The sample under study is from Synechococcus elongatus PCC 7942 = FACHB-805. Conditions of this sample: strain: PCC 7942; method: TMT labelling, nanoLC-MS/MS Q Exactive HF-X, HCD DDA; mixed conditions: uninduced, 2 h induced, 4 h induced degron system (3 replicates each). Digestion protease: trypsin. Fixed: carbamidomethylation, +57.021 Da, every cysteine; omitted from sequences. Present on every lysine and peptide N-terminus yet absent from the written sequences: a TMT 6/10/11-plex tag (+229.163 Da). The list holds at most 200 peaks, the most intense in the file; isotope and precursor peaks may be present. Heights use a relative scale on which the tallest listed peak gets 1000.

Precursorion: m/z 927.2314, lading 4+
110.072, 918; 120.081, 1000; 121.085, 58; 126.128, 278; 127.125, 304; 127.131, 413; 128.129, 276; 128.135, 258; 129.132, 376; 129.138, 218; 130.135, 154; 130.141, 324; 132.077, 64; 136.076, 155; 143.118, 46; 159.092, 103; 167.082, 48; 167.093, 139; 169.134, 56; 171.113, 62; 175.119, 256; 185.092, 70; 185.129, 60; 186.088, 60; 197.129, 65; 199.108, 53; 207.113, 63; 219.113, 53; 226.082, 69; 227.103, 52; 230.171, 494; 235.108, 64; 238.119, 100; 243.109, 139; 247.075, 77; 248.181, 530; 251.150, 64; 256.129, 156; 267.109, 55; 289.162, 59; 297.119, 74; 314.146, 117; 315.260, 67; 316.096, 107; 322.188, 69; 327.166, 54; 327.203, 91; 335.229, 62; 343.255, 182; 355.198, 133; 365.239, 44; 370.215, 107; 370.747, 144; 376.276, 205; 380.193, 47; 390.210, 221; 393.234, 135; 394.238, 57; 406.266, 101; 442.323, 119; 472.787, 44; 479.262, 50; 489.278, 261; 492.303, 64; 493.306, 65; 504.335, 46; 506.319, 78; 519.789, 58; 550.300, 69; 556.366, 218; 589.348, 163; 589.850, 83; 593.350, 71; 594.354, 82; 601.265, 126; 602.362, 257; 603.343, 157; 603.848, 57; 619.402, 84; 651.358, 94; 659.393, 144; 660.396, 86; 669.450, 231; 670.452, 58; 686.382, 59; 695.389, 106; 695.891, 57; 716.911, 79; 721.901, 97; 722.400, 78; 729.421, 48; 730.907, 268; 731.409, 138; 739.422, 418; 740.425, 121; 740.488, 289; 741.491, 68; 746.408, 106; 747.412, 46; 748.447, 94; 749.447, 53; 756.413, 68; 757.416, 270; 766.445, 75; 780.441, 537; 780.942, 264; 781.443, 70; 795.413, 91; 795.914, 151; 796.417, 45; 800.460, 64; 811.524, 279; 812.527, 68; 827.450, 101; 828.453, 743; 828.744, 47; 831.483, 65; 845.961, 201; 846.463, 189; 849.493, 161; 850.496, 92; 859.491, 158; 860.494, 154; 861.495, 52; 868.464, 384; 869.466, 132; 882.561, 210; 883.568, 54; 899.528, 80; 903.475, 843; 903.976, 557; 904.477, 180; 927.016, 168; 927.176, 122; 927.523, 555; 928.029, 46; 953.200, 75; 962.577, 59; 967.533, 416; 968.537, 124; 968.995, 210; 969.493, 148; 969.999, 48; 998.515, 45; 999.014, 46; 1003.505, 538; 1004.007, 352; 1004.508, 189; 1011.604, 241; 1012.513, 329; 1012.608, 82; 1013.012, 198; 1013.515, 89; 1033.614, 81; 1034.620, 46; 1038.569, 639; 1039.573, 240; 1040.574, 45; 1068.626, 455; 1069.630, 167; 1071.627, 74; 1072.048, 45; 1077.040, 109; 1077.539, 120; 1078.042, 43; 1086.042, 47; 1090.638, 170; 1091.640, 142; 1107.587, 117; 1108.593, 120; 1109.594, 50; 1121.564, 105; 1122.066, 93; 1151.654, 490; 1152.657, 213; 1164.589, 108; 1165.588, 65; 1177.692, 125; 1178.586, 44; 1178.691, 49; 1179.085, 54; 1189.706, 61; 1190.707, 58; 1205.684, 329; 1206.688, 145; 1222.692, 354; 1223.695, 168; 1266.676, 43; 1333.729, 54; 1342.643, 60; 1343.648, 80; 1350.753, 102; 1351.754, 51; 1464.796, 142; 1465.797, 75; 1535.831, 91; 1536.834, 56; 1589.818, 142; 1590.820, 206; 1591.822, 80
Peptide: LVNLAAAEGHPSAVMDMSFANQALAVEHLVTNR
Chance of being right: 99%
Modified residues: only the fixed ones
Explained intensity: 71%
Backbone bonds with an ion: 31 of 32
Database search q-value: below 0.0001
Neutral mass: 3704.896 Da
Residues the ladder does not order: P11-S12
Annotated peaks: 110.072 [Imm-H] | 120.081 [Imm-F] | 121.085 [Imm-F+i] | 126.128 [tag reporter] | 127.125 [tag reporter] | 127.131 [tag reporter] | 128.129 [tag reporter] | 128.135 [tag reporter] | 129.132 [tag reporter] | 129.138 [tag reporter] | 130.135 [tag reporter] | 130.141 [tag reporter] | 143.118 [int AV-CO] | 167.082 [int PS-H2O] | 171.113 [int AV] | 175.119 [y1] | 185.092 [int PS] | 185.129 [int LA] | 186.088 [int AN] | 207.113 [int SF-CO] | 219.113 [int FA] | 230.171 [cleaved tag] | 235.108 [int SF] | 238.119 [int PSA-H2O] | 243.109 [int NQ] | 247.075 [int MD] | 251.150 [int HL] | 256.129 [int PSA] | 267.109 [int EH] | 289.162 [y2] | 314.146 [int ANQ] | 315.260 [a1] | 327.203 [int VNL] | 343.255 [b1] | 355.198 [int PSAV] | 370.215 [y6^2] | 380.193 [int EHL] | 390.210 [y3] | 442.323 [b2] | 479.262 [int VEHL] | 489.278 [y4] | 519.789 [y9^2] | 556.366 [b3] | 601.265 [int PSAVMD] | 602.362 [y5] | 603.343 [b10^2] | 603.848 [b10^2+i] | 669.450 [b4] | 670.452 [b4+i] | 686.382 [b12-H2O^2] | 695.389 [b12^2] | 695.891 [b12^2+i] | 721.901 [b13-H2O^2] | 722.400 [b13-H2O^2+i] | 730.907 [b13^2] | 731.409 [b13^2+i] | 739.422 [y6] | 740.425 [y6+i] | 740.488 [b5] | 741.491 [b5+i] | 780.441 [b14^2] | 780.942 [b14^2+i] | 781.443 [b14^2+2i] | 811.524 [b6] | 812.527 [b6+i] | 845.961 [b15^2] | 846.463 [b15^2+i] | 868.464 [y7] | 869.466 [y7+i] | 882.561 [b7] | 883.568 [b7+i] | 903.475 [b16^2] | 903.976 [b16^2+i] | 904.477 [b16^2+2i] | 967.533 [y8] | 968.537 [y8+i] | 968.995 [b17^2] | 969.493 [b17^2+i] | 969.999 [b17^2+2i] | 1003.505 [b18-H2O^2] | 1004.007 [b18-H2O^2+i] | 1004.508 [b18-H2O^2+2i] | 1011.604 [b8] | 1012.513 [b18^2] | 1012.608 [b8+i] | 1013.012 [b18^2+i] | 1013.515 [b18^2+2i] | 1038.569 [y9] | 1039.573 [y9+i] | 1040.574 [y9+2i] | 1068.626 [b9] | 1069.630 [b9+i] | 1077.040 [b19-H2O^2] | 1077.539 [b19-H2O^2+i] | 1078.042 [b19-H2O^2+2i] | 1086.042 [b19^2] | 1121.564 [b20^2] | 1122.066 [b20^2+i] | 1151.654 [y10] | 1152.657 [y10+i] | 1177.692 [a10] | 1178.586 [b21^2] | 1178.691 [a10+i] | 1179.085 [b21^2+i] | 1205.684 [b10] | 1206.688 [b10+i] | 1222.692 [y11] | 1223.695 [y11+i] | 1333.729 [y12-NH3] | 1350.753 [y12] | 1351.754 [y12+i] | 1464.796 [y13] | 1465.797 [y13+i] | 1535.831 [y14] | 1536.834 [y14+i]
Apparently also in the isolation window: MLSGQLPTGWADALPSYTPADK, 3+, precursor 926.49. Ions: 376.276 [y1] | 659.393 [y4] | 746.408 [b5] | 859.491 [b6] | 1107.587 [y8]